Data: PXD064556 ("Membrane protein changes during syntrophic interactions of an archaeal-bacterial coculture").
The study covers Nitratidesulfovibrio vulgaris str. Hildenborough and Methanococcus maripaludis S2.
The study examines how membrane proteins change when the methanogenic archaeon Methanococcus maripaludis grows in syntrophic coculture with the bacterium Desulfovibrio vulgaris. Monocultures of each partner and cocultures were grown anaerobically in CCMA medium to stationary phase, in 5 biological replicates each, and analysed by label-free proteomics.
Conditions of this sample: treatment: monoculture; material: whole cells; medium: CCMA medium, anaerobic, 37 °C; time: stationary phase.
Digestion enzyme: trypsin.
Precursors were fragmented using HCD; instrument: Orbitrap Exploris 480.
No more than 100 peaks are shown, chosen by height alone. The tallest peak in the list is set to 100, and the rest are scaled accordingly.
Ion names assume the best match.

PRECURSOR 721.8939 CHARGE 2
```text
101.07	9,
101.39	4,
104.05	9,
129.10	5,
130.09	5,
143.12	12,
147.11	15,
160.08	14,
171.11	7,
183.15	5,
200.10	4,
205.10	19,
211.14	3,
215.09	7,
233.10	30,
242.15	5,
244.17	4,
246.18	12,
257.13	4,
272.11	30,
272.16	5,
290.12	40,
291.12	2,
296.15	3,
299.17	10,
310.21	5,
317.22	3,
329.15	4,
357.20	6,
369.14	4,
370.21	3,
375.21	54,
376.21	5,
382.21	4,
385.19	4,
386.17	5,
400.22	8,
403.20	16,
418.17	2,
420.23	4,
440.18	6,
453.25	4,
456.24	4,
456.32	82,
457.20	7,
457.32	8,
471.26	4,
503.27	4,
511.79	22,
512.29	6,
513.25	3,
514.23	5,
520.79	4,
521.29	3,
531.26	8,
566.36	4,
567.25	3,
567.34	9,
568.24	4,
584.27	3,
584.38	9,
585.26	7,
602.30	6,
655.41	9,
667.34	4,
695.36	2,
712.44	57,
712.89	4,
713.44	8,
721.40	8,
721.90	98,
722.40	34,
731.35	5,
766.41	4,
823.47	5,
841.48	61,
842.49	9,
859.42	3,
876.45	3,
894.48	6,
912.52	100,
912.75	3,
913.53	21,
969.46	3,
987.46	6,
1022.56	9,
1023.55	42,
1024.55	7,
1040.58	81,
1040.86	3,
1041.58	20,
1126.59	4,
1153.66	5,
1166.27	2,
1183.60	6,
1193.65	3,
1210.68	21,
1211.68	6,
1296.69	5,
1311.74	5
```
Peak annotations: 147.11 = y1 +K | 246.18 = y2 +V | 456.32 = y4 +PI | 584.38 = y5 +Q | 655.41 = y6 +A | 712.44 = y7 +G | 841.48 = y8 +E | 912.52 = y9 +A | 1040.58 = y10 +Q | 520.79 = y10++ | 1153.66 = y11 +I | 1210.68 = y12 +G | 1311.74 = y13 +T | 233.10 = b2 +MT | 290.12 = b3 +G | 403.20 = b4 +I | 531.26 = b5 +Q | 602.30 = b6 +A | 987.46 = b10 | 129.10 = y1-H2O | 130.09 = y1-NH3 | 823.47 = y8-H2O | 1022.56 = y10-H2O | 1023.55 = y10-NH3 | 511.79 = y10-H2O++ | 1193.65 = y12-NH3 | 215.09 = b2-H2O | 272.11 = b3-H2O | 385.19 = b4-H2O | 513.25 = b5-H2O | 514.23 = b5-NH3 | 205.10 = a2 | 375.21 = a4 | 503.27 = a5 | 712.89 = p-H2O++ | 143.12 = internal-GI-CO | 171.11 = internal-GI | 183.15 = internal-PI-CO | 200.10 = internal-QA | 211.14 = internal-PI | 242.15 = internal-IQ | 257.13 = internal-GAQ | 299.17 = internal-GIQ | 310.21 = internal-PIV | 329.15 = internal-QAE | 370.21 = internal-GIQA | 386.17 = internal-QAEG | 400.22 = internal-TGIQ | 101.07 = imm Q | 104.05 = imm M | 291.12 = b3 13C | 376.21 = a4 13C | 457.32 = y4 13C | 512.29 = y10-H2O++ 13C | 521.29 = y10++ 13C | 713.44 = y7 13C | 842.49 = y8 13C | 913.53 = y9 13C | 1024.55 = y10-NH3 13C | 1041.58 = y10 13C | 1211.68 = y12 13C
Sequences that fit:
  MTGIQAEGAQPIVK: almost certain, 99%
Bond coverage: 12 of 13; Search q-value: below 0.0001; Protein match: Threonine synthase (thrC, Q6M0Y3); Organism: Methanococcus maripaludis; Measured neutral mass: 1441.773 Da; Residues the ladder does not order: P11-I12